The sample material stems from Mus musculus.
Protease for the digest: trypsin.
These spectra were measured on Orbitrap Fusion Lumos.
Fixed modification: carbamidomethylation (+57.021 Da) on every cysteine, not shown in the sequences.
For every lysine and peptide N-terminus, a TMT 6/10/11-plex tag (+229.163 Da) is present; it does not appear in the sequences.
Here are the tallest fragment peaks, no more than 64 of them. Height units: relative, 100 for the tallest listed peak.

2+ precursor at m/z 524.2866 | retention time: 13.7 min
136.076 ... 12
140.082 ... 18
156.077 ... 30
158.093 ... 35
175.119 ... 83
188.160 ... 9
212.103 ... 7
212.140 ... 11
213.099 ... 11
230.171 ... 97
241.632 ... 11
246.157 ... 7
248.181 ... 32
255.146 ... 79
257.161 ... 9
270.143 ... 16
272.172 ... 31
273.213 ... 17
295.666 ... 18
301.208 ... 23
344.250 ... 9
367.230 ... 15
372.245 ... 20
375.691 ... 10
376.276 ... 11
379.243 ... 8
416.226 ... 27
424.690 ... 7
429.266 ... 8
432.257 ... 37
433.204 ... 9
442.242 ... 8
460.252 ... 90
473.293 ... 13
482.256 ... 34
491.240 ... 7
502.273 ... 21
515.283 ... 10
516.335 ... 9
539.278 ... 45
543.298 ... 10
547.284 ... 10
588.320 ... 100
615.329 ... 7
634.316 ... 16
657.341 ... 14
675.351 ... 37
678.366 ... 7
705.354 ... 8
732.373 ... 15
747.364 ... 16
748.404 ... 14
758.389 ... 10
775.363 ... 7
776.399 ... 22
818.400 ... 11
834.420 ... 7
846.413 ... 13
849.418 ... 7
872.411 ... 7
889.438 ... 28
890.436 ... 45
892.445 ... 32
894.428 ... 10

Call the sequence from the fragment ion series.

The precursor at m/z 524.2866 with charge 2+ has a neutral mass of 1046.559 Da.

Beginning at water plus a proton (19.018), read the y ions from the C-terminus:
y1 175.119: +156.101 = R
y2 272.172: +97.053 = P
y4 460.252: +188.080 = a gap that could be G + M, or S + T
y(n) 747.364: +287.112 = a gap that could be T + W
Step from the final y ion to the whole peptide (MH+): 300.20 = A with the terminal +229.16

Take a proton (1.007) as the start and read the b series from the N-terminus:
b1 301.208: +300.201 = A with the terminal +229.16
b2 372.245: +71.037 = A
b3 473.293: +101.048 = T
b4 588.320: +115.027 = D
b5 675.351: +87.031 = S
b6 776.399: +101.048 = T
Taking water and the last b ion from MH+ leaves 253.16 = a gap that could be P + R

The match is the peptide AATDSTPR. Its calculated mass is 1046.556 Da.

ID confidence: very strong, 99%
Labelled peaks: 175.119 (y1), 272.172 (y2), 460.252 (y4), 747.364 (y7), 301.208 (b1), 372.245 (b2), 473.293 (b3), 588.320 (b4), 675.351 (b5), 776.399 (b6), 158.093 (y1-NH3), 255.146 (y2-NH3), 442.242 (y4-H2O), 657.341 (b5-H2O), 758.389 (b6-H2O), 273.213 (a1), 344.250 (a2), 748.404 (a6), 515.283 (p-H2O(2+)), 230.171 (intact tag)